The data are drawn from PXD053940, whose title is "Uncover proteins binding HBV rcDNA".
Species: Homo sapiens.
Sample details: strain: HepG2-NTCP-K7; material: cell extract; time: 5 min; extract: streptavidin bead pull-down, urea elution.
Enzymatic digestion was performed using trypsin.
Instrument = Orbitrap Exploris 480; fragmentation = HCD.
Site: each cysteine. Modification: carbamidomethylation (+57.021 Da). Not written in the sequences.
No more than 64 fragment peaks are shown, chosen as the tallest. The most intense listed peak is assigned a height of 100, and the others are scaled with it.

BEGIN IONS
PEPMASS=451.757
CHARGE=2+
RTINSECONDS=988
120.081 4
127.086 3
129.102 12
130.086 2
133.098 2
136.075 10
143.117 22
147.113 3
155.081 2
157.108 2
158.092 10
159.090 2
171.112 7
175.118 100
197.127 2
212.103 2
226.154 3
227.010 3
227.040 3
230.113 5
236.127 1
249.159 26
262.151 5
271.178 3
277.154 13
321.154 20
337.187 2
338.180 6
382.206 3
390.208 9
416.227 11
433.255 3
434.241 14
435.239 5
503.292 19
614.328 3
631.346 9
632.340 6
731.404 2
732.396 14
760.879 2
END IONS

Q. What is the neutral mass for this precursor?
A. Neutral mass: 901.499 Da; formula: (m/z − 1.00728) × 2.

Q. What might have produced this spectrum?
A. GLTQIQSR - 99%

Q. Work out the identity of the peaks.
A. y1 175.118; y2 262.151; y3 390.208; y4 503.292; y5 631.346; y6 732.396; b2 171.112; y1-H2O 157.108; y1-NH3 158.092; y5-NH3 614.328; b4-H2O 382.206; a2 143.117; int TQ-H2O 212.103; int TQ 230.113

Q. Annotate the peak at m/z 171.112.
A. Peak m/z 171.112 -> b2: the first 2 residues (GL), charge 1+.

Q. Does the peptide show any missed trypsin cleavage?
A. None.

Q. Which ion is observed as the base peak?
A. m/z 175.118 is assigned as y1, that is, the last residue (R), charge 1+.